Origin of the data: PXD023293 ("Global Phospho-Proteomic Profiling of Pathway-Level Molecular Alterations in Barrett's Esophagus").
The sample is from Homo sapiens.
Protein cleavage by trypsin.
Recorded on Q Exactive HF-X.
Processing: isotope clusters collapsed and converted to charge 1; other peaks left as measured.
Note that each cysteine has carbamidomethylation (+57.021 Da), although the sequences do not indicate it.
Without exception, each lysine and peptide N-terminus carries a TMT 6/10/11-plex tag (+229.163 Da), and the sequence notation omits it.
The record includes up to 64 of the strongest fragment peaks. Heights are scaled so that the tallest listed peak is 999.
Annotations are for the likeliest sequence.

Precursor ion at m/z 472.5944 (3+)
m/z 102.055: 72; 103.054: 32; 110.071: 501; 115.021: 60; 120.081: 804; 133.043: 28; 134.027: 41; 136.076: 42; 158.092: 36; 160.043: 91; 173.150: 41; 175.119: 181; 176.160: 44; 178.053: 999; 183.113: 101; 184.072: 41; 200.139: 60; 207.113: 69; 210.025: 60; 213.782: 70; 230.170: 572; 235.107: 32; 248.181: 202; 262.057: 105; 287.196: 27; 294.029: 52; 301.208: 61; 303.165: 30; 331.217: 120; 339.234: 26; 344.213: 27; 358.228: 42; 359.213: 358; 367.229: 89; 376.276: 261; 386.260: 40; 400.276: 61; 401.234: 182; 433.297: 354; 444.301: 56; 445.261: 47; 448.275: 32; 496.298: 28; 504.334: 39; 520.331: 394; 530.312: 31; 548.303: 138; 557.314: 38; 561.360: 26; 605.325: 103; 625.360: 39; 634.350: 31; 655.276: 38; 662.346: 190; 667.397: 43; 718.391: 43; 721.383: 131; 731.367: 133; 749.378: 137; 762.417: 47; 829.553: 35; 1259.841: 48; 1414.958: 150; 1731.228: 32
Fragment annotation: [(120.081, "imm F"), (230.170, "cleaved tag"), (344.213, "b2"), (376.276, "y1"), (401.234, "b3"), (433.297, "y2"), (520.331, "y3"), (548.303, "b4"), (605.325, "b5"), (634.350, "a6"), (662.346, "b6"), (667.397, "y4"), (721.383, "a7"), (731.367, "b7-H2O"), (749.378, "b7")]
Leading candidate: GGGFGGSFSGK
ID confidence: firm
Close rivals: nothing close
Molecular formula: C58[13C]8H100N14[15N]2O18
Theoretical neutral mass: 1414.7611 Da
Cleavages seen: 9 of 10
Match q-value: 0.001
Measured neutral mass: 1414.761 Da
Cleavage: one end was not made by the enzyme
Order not shown by the fragments: G1-G2